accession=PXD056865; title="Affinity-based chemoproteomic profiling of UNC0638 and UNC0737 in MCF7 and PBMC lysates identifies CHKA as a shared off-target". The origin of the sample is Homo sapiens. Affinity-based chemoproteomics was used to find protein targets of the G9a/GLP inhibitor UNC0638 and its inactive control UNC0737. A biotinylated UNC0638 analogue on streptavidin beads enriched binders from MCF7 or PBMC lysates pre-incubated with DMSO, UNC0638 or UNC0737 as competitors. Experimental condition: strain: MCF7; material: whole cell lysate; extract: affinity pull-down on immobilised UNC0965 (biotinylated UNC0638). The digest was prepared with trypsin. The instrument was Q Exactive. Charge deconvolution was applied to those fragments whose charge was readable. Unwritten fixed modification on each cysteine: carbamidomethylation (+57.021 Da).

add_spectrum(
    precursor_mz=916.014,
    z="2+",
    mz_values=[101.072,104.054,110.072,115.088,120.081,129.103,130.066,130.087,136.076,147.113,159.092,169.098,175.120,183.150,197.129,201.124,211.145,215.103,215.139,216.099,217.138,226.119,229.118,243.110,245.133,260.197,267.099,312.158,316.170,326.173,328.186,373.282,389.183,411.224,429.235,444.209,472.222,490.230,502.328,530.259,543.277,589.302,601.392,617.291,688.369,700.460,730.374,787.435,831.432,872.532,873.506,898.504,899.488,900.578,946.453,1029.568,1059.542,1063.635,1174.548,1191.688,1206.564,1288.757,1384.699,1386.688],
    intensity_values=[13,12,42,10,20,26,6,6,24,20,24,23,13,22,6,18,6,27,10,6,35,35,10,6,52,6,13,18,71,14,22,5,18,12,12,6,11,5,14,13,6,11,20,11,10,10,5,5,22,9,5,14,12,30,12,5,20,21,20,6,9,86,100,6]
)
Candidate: VDLTNPQYTVVVEIIK, very high, 99%
Theoretical neutral mass: 1830.0139 Da | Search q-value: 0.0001 | Species: Homo sapiens | Order not shown by the fragments: V1-D2, T9-V10
Matched peaks: 101.072 is Q immonium; 129.103 is y1-H2O+; 130.087 is y1-NH3+; 136.076 is Y immonium; 147.113 is y1+; 215.103 is b2+; 260.197 is y2+; 328.186 is b3+; 373.282 is y3+; 389.183 is internal PQY; 411.224 is b4-H2O+; 429.235 is b4+; 444.209 is internal DLTN; 490.230 is internal PQYT; 502.328 is y4+; 543.277 is b5+; 589.302 is internal PQYTV; 601.392 is y5+; 688.369 is internal PQYTVV; 700.460 is y6+; 900.578 is y8+; 1063.635 is y9+; 1191.688 is y10+; 1288.757 is y11+